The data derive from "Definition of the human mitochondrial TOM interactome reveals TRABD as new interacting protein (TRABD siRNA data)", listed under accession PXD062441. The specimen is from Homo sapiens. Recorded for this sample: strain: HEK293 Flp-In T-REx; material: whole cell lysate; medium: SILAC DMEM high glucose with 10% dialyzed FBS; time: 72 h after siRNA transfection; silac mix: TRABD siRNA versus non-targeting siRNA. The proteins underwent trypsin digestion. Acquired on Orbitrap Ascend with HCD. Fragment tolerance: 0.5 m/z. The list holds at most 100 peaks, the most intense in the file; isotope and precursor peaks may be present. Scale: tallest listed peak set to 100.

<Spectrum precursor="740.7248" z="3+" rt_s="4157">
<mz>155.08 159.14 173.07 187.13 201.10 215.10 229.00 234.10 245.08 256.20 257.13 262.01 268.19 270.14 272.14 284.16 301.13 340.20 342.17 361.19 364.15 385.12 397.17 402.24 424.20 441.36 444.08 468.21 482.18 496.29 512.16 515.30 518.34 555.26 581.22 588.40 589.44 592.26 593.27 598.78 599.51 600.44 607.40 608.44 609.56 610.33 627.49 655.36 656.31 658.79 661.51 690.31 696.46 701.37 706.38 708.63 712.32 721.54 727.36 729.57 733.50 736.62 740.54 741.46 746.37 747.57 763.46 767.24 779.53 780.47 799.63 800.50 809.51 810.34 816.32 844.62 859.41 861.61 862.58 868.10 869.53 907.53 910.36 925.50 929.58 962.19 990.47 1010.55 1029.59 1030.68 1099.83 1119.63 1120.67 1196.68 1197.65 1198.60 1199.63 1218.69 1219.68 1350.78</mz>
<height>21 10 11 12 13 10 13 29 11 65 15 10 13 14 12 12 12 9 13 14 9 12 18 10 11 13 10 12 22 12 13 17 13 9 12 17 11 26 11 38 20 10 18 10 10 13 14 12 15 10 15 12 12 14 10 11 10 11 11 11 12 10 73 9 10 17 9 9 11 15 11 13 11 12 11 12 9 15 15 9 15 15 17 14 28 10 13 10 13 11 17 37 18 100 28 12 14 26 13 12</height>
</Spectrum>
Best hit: VTGLTEGLVDVILYHQPDDK[+8.0142]
Chance of being right: 0.99
Other possibilities: none in contention
Intensity explained: 13%
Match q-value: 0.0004
Protein: Isoform 2 of Heterogeneous nuclear ribonucleoprotein R (HNRNPR, O43390-2)
Labelled peaks: 155.08 [y1], 270.14 [y2], 385.12 [y3], 482.18 [y4], 610.33 [y5], 910.36 [y7], 810.34 [y14²⁺], 925.50 [y16²⁺], 1010.55 [y18²⁺], 201.10 [b2], 599.51 [b12²⁺], 592.26 [y5-H2O], 173.07 [a2]